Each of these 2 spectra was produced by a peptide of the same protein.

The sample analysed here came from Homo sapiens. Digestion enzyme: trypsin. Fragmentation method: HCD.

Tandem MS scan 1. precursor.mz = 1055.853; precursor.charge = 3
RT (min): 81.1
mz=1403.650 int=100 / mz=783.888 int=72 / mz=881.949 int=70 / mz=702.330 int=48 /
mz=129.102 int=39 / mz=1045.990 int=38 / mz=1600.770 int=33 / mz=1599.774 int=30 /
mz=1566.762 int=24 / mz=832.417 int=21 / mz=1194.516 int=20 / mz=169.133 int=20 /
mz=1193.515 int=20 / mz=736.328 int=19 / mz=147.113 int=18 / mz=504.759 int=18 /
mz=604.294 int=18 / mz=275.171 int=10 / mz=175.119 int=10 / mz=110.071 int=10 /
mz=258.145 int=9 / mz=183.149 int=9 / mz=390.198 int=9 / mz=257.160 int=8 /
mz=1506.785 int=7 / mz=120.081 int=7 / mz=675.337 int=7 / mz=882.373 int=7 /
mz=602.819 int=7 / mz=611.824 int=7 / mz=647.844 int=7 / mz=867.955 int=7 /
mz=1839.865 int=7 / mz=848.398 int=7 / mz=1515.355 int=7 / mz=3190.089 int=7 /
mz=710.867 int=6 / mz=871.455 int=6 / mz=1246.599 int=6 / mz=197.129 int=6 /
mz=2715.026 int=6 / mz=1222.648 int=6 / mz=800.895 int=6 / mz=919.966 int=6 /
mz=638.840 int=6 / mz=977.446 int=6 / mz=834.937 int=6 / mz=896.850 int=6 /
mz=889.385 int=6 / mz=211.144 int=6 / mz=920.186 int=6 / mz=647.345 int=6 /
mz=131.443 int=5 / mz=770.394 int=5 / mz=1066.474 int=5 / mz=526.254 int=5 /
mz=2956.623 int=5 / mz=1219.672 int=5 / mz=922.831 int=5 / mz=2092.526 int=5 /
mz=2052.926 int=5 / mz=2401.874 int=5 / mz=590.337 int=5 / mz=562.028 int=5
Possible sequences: {"KSSVSDAPVHITASGEPVPISEESEELDQK": "99%"}
Identified fragments:
mz=1403.650 int=100 "y12" / mz=783.888 int=72 "b16^2" / mz=881.949 int=70 "b18^2" / mz=702.330 int=48 "y12^2" /
mz=129.102 int=39 "y1-H2O" / mz=1045.990 int=38 "unknown" / mz=1600.770 int=33 "y14 13C" / mz=1599.774 int=30 "y14" /
mz=1566.762 int=24 "b16" / mz=832.417 int=21 "b17^2" / mz=1194.516 int=20 "y10 13C" / mz=169.133 int=20 "int. PV-CO" /
mz=1193.515 int=20 "y10" / mz=736.328 int=19 "unknown" / mz=147.113 int=18 "y1" / mz=504.759 int=18 "b10^2" /
mz=604.294 int=18 "b6" / mz=275.171 int=10 "y2" / mz=175.119 int=10 "unknown" / mz=110.071 int=10 "immonium H" /
mz=258.145 int=9 "y2-NH3" / mz=183.149 int=9 "int. PI-CO" / mz=390.198 int=9 "y3" / mz=257.160 int=8 "y2-H2O" /
mz=1506.785 int=7 "unknown" / mz=120.081 int=7 "unknown" / mz=675.337 int=7 "unknown" / mz=882.373 int=7 "unknown" /
mz=602.819 int=7 "b12-H2O^2" / mz=611.824 int=7 "b12^2" / mz=647.844 int=7 "b13^2 13C" / mz=867.955 int=7 "unknown" /
mz=1839.865 int=7 "unknown" / mz=848.398 int=7 "y7" / mz=1515.355 int=7 "unknown" / mz=3190.089 int=7 "unknown" /
mz=710.867 int=6 "unknown" / mz=871.455 int=6 "b9" / mz=1246.599 int=6 "unknown" / mz=197.129 int=6 "int. PV" /
mz=2715.026 int=6 "unknown" / mz=1222.648 int=6 "b12" / mz=800.895 int=6 "unknown" / mz=919.966 int=6 "unknown" /
mz=638.840 int=6 "unknown" / mz=977.446 int=6 "y8" / mz=834.937 int=6 "unknown" / mz=896.850 int=6 "unknown" /
mz=889.385 int=6 "unknown" / mz=211.144 int=6 "int. PI" / mz=920.186 int=6 "unknown" / mz=647.345 int=6 "b13^2" /
mz=131.443 int=5 "unknown" / mz=770.394 int=5 "unknown" / mz=1066.474 int=5 "unknown" / mz=526.254 int=5 "unknown" /
mz=2956.623 int=5 "unknown" / mz=1219.672 int=5 "unknown" / mz=922.831 int=5 "unknown" / mz=2092.526 int=5 "unknown" /
mz=2052.926 int=5 "unknown" / mz=2401.874 int=5 "unknown" / mz=590.337 int=5 "unknown" / mz=562.028 int=5 "unknown"

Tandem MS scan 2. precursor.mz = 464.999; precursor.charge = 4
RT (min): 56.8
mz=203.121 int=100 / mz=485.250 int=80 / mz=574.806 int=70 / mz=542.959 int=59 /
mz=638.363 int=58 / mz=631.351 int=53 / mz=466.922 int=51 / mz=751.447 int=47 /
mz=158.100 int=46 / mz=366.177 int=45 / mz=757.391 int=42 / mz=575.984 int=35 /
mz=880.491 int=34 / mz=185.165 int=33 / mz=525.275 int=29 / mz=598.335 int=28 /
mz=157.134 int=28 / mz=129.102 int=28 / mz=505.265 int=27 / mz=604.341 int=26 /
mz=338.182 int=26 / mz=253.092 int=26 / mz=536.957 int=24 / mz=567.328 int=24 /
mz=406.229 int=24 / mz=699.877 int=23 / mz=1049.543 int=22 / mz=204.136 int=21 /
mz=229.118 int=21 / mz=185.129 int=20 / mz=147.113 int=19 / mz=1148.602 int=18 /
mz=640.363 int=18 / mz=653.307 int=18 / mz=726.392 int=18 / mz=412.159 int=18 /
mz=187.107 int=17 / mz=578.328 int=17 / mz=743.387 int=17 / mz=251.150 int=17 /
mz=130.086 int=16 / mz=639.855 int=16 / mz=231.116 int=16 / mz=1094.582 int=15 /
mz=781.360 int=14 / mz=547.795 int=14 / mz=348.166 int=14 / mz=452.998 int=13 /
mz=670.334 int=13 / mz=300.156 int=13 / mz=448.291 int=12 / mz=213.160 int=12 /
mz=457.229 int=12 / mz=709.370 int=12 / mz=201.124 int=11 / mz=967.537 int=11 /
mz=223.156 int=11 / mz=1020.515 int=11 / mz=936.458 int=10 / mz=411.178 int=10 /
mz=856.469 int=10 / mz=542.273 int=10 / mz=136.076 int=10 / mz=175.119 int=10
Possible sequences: {"MVLDHLVIQRMDTTGK": "99%"}
Identified fragments:
mz=203.121 int=100 "a2" / mz=485.250 int=80 "unknown" / mz=574.806 int=70 "y10^2" / mz=542.959 int=59 "y14^3" /
mz=638.363 int=58 "unknown" / mz=631.351 int=53 "y11^2" / mz=466.922 int=51 "y12^3" / mz=751.447 int=47 "unknown" /
mz=158.100 int=46 "unknown" / mz=366.177 int=45 "int. LDH" / mz=757.391 int=42 "y13^2" / mz=575.984 int=35 "y15^3" /
mz=880.491 int=34 "unknown" / mz=185.165 int=33 "int. VL-CO" / mz=525.275 int=29 "y9^2" / mz=598.335 int=28 "unknown" /
mz=157.134 int=28 "unknown" / mz=129.102 int=28 "y1-H2O" / mz=505.265 int=27 "y13^3" / mz=604.341 int=26 "unknown" /
mz=338.182 int=26 "unknown" / mz=253.092 int=26 "int. DH" / mz=536.957 int=24 "unknown" / mz=567.328 int=24 "unknown" /
mz=406.229 int=24 "y4" / mz=699.877 int=23 "y12^2" / mz=1049.543 int=22 "y9" / mz=204.136 int=21 "y2" /
mz=229.118 int=21 "int. LD" / mz=185.129 int=20 "unknown" / mz=147.113 int=19 "y1" / mz=1148.602 int=18 "y10" /
mz=640.363 int=18 "unknown" / mz=653.307 int=18 "unknown" / mz=726.392 int=18 "unknown" / mz=412.159 int=18 "unknown" /
mz=187.107 int=17 "y2-NH3" / mz=578.328 int=17 "unknown" / mz=743.387 int=17 "unknown" / mz=251.150 int=17 "int. HL" /
mz=130.086 int=16 "y1-NH3" / mz=639.855 int=16 "unknown" / mz=231.116 int=16 "b2" / mz=1094.582 int=15 "unknown" /
mz=781.360 int=14 "unknown" / mz=547.795 int=14 "unknown" / mz=348.166 int=14 "unknown" / mz=452.998 int=13 "unknown" /
mz=670.334 int=13 "unknown" / mz=300.156 int=13 "unknown" / mz=448.291 int=12 "unknown" / mz=213.160 int=12 "int. VL" /
mz=457.229 int=12 "unknown" / mz=709.370 int=12 "b6" / mz=201.124 int=11 "int. LD-CO" / mz=967.537 int=11 "unknown" /
mz=223.156 int=11 "int. HL-CO" / mz=1020.515 int=11 "unknown" / mz=936.458 int=10 "y8" / mz=411.178 int=10 "unknown" /
mz=856.469 int=10 "unknown" / mz=542.273 int=10 "unknown" / mz=136.076 int=10 "unknown" / mz=175.119 int=10 "unknown"

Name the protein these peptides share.
Chromodomain-helicase-DNA-binding protein 1 (CHD1, O14646).